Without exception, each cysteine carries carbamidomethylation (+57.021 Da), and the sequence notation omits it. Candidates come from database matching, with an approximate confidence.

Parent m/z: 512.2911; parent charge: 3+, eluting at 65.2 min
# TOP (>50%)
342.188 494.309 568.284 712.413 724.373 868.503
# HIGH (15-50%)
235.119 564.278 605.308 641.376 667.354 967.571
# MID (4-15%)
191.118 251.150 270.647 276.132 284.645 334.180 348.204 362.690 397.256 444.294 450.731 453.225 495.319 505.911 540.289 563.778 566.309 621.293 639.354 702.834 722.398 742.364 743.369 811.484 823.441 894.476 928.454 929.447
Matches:
* RANPQ(+0.98)VGVAFPHIK [very high, 98%]
Modified residues: deamidation on Q5
Theoretical neutral mass: 1533.8416 Da
Bonds covered: 8 of 13
Protein match: X-ray repair cross-complementing protein 5 (XRCC5, P13010)
Protein positions: 400-413
Organism: Homo sapiens
Observed mass: 1533.851 Da
Explained peaks:
235.12 int. PH
251.15 int. HI
276.13 b5-NH3++
284.65 b5++
334.18 b6++
342.19 b3
348.20 int. PHI
362.69 b7++
397.26 y3
453.23 int. AFPH
494.31 y4
540.29 a5
568.28 b5
639.35 a6
641.38 y5
667.35 b6
712.41 y6
724.37 b7
811.48 y7
823.44 b8
868.50 y8
894.48 b9
967.57 y9

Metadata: Sampled organism(s): Homo sapiens. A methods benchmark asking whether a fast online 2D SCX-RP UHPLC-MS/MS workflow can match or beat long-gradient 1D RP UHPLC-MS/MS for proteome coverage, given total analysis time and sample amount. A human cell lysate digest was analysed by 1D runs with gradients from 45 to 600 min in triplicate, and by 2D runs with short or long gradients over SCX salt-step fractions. Experimental condition: run type: fraction series; material: cell lysate tryptic digest; method: 2D SCX-RP UHPLC-MS/MS, long gradients; fraction: SCX 500 mM salt step. The protease here was trypsin. Fragmentation used: HCD.